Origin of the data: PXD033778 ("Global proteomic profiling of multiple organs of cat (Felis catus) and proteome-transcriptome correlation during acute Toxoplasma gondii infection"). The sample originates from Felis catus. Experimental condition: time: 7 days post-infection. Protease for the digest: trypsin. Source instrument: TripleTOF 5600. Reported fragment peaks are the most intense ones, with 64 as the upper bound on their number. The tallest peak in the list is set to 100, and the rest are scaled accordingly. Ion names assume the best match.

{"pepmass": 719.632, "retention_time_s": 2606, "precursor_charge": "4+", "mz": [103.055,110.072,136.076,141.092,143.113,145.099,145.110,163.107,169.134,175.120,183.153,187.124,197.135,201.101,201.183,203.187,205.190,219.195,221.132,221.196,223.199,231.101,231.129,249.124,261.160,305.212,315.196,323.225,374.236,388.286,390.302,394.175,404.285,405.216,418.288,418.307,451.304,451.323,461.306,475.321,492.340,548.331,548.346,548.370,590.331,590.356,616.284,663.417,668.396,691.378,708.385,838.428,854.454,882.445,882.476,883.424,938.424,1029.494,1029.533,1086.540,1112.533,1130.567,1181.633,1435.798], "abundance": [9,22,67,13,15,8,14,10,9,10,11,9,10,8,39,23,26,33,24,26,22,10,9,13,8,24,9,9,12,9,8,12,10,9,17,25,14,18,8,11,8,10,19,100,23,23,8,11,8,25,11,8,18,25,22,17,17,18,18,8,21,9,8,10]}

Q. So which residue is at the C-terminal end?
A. Lysine, written K.

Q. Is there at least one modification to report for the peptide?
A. Yes, specifically an iTRAQ 8-plex tag on the N-terminus, carbamidomethylation on C12, an iTRAQ 8-plex tag on K13 and an iTRAQ 8-plex tag on K16.

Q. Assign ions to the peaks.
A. 451.323 (y(1)+ +K(itraq8)); 548.370 (y(2)+ +P); 548.346 (y(4)++ +K(itraq8)D); 475.321 (b(2)+ +(itraq8)-IG); 590.356 (b(3)+ +D); 882.445 (b(5)+ +EY); 1029.533 (b(6)+ +F); 1130.567 (b(7)+ +T); 390.302 (a(1)+); 854.454 (a(5)+); 136.076 (imm. Y); 305.212 (intact tag)

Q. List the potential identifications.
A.
- (itraq8)-IGDEYFTFITEC(cam)K(itraq8)DPK(itraq8): 99%

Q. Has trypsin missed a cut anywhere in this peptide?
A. The enzyme failed to cut after K13, giving a count of 1.